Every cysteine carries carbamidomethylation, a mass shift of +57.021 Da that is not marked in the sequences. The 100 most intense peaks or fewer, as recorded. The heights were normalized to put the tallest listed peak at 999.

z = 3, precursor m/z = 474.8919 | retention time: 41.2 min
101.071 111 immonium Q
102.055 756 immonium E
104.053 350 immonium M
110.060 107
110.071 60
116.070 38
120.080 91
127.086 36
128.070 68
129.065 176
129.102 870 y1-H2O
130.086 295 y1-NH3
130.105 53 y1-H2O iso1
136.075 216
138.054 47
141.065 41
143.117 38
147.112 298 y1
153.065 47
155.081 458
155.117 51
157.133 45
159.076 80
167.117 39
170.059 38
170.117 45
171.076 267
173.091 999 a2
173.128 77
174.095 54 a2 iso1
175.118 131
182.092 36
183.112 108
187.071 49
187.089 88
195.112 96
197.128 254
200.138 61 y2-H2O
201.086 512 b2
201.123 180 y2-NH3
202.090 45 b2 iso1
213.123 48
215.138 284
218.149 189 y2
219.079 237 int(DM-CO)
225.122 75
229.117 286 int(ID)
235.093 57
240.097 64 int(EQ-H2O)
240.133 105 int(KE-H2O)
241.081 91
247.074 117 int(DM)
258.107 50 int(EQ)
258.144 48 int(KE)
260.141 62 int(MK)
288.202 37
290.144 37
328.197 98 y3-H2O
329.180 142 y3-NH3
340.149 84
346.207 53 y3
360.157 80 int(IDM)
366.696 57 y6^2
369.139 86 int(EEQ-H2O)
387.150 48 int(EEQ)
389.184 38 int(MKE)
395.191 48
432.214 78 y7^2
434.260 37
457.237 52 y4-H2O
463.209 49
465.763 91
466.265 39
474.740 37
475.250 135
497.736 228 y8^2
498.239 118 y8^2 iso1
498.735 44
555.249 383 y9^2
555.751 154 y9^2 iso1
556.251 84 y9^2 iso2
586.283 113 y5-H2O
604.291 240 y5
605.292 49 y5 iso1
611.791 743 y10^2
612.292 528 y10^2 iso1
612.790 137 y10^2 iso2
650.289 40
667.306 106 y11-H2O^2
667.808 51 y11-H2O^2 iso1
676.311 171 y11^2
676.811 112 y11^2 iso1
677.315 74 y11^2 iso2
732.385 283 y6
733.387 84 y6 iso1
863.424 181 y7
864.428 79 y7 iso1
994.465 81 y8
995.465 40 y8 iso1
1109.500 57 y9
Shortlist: {"AEIDMMKEEQAK": "99%"}
Modifications: none; Formula: C58H99N15O22S2; Calculated mass: 1421.6531 Da; Precursor neutral mass: 1421.654 Da; Residues whose order the peaks leave open: none

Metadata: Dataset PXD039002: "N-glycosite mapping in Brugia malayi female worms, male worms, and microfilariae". Organism of origin: Brugia malayi. Proteolytic enzyme: trypsin. MS instrument: Q Exactive | fragmentation: HCD.